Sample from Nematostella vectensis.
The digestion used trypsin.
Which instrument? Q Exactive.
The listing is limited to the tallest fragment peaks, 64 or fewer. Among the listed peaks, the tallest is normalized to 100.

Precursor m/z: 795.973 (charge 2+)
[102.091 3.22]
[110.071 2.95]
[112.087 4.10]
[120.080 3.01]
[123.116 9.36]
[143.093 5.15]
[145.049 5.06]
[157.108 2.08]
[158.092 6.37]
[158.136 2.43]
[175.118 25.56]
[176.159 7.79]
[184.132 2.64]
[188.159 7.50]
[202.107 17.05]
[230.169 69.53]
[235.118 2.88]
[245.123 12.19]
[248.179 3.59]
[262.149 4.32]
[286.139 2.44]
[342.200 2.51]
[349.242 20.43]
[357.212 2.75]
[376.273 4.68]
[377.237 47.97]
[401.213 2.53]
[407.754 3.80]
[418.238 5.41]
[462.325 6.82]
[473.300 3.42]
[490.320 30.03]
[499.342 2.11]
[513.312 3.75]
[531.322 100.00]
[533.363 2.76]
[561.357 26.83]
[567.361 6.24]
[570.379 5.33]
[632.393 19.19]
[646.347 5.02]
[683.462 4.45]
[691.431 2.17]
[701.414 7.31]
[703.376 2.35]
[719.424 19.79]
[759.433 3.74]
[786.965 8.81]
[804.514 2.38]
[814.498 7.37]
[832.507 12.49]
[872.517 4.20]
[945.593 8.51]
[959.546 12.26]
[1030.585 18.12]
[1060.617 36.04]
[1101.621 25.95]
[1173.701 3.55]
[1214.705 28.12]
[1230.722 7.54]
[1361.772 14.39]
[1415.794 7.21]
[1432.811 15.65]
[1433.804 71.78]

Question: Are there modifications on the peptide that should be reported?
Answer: Yes. Mods: a TMT 6/10/11-plex tag on the N-terminus.

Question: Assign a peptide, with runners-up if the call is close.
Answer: (tmt)-FLAASLLDLGVSR (confidence 0.99)

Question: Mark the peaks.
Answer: 112.087 is immonium R-NH3, 120.080 is immonium F, 157.108 is y1-H2O, 158.092 is y1-NH3, 175.118 is y1, 230.169 is tag ion, 245.123 is y2-NH3, 262.149 is y2, 286.139 is internal DLG, 342.200 is internal LLD, 349.242 is a1, 357.212 is internal LGVS, 377.237 is b1, 401.213 is y4-NH3, 418.238 is y4, 462.325 is a2, 490.320 is b2, 513.312 is y5-H2O, 531.322 is y5, 533.363 is a3, 561.357 is b3, 632.393 is b4, 646.347 is y6, 691.431 is a5, 701.414 is b5-H2O, 719.424 is b5, 759.433 is y7, 786.965 is parent-H2O++, 804.514 is a6, 814.498 is b6-H2O, 832.507 is b6, 872.517 is y8, 945.593 is b7, 959.546 is y9, 1030.585 is y10, 1060.617 is b8, 1101.621 is y11, 1173.701 is b9, 1214.705 is y12, 1230.722 is b10

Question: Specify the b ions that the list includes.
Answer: b1, b2, b3, b4, b5, b6, b7, b8, b9 and b10.

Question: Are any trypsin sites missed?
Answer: Count: 0.